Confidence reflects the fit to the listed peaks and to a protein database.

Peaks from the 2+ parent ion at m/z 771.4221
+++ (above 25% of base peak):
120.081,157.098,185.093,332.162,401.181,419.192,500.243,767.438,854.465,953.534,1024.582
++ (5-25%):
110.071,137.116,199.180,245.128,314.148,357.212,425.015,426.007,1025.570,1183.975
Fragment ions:
767.438  y7+
854.465  y8+
953.534  y9+
1024.582  y10+
185.093  b2+
332.162  b3+
419.192  b4+
137.116  y1-H2O+
314.148  b3-H2O+
401.181  b4-H2O+
500.243  b5-H2O+
157.098  a2+
245.128  int(PF)
357.212  int(SVAV)
120.081  immonium F
Plausible peptides:
1. SPFSVAVSPSLDLSK[Label:13C(6)15N(2)]	0.99
Mods: a heavy SILAC label on K15; Formula: C63[13C]6H112N14[15N]2O23; Monoisotopic mass: 1540.8228 Da; Error: +4.4 ppm; Cleavages seen: 7 of 14; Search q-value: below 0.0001; Order taken from the database: S1-P2, P9-K15

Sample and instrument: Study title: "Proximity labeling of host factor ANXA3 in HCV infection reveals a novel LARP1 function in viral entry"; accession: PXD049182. Recorded for this sample: organism: Homo sapiens; hepatitis C virus; strain: Huh7.5; material: cell lysate streptavidin pull-down; extract: biotinylated proteins, streptavidin enrichment, in-gel trypsin digest. Peptides were produced with trypsin as the protease. How were the spectra acquired? On Q Exactive, using HCD.